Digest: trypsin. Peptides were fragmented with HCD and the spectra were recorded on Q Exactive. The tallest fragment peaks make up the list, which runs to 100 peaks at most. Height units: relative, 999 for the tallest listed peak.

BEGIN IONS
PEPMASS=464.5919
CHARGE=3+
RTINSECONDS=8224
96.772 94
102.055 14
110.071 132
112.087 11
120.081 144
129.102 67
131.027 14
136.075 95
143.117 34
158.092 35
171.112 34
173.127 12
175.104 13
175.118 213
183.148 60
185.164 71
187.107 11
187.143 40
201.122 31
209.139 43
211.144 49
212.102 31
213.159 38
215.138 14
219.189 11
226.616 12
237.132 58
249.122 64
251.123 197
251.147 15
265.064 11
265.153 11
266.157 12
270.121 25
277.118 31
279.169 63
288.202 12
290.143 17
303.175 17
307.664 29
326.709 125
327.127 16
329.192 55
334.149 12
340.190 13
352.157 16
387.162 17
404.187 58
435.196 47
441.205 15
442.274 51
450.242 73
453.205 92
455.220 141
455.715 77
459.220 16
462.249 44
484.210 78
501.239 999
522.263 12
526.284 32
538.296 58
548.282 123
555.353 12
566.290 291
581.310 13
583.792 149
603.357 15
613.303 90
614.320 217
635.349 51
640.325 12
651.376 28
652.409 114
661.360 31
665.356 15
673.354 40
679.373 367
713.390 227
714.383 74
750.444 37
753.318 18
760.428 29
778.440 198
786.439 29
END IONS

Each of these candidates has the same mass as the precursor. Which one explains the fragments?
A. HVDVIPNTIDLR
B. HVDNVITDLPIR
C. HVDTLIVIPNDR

The answer is C, HVDTLIVIPNDR.

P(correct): 99%
Marked peaks: {"175.12": "y1 +R", "290.14": "y2 +D", "404.19": "y3 +N", "501.24": "y4 +P", "251.12": "y4++", "614.32": "y5 +I", "307.66": "y5++", "713.39": "y6 +V", "237.13": "b2 +HV", "352.16": "b3 +D", "453.21": "b4 +T", "566.29": "b5 +L", "679.37": "b6 +I", "340.19": "b6++", "778.44": "b7 +V", "158.09": "y1-NH3", "387.16": "y3-NH3", "484.21": "y4-NH3", "334.15": "b3-H2O", "435.20": "b4-H2O", "548.28": "b5-H2O", "661.36": "b6-H2O", "760.43": "b7-H2O", "209.14": "a2", "538.30": "a5", "651.38": "a6", "750.44": "a7", "183.15": "internal-IP-CO", "185.16": "internal-IV-CO", "187.14": "internal-TL-CO", "211.14": "internal-IP", "212.10": "internal-PN", "213.16": "internal-IV", "215.14": "internal-TL", "327.13": "internal-PND", "110.07": "H immonium", "112.09": "R-NH3 immonium"}